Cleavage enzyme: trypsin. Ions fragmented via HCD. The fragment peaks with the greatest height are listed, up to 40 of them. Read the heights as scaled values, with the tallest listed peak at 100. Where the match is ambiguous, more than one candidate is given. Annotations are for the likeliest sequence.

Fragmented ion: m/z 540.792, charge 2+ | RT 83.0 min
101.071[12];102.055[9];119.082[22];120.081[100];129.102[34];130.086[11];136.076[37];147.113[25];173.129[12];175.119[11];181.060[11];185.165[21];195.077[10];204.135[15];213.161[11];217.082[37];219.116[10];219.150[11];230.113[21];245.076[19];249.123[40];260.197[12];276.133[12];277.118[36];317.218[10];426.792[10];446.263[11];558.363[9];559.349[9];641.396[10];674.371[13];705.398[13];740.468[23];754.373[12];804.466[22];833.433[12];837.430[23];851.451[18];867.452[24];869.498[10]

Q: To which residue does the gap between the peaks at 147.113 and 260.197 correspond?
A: The difference is 113.084, which corresponds to leucine or isoleucine (L/I), residue mass 113.084.

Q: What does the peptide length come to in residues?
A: The peptide has 9 residues.

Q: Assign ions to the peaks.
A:
ion	m/z
y1	147.113
y2	260.197
y3	317.218
y5	558.363
y6	705.398
y7	804.466
b2	277.118
y1-H2O	129.102
y1-NH3	130.086
y6-CH4SO	641.396
y7-CH4SO	740.468
a2	249.123
immonium Q	101.071
immonium E	102.055
immonium F	120.081

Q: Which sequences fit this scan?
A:
* FEVM(ox)LQGIK (firm)
Likely interfering peptide: DEYDILEGK/2 at m/z 541.25, with y2 204.135, b2 245.076, y4 446.263, y5 559.349, y6 674.371, y7 837.430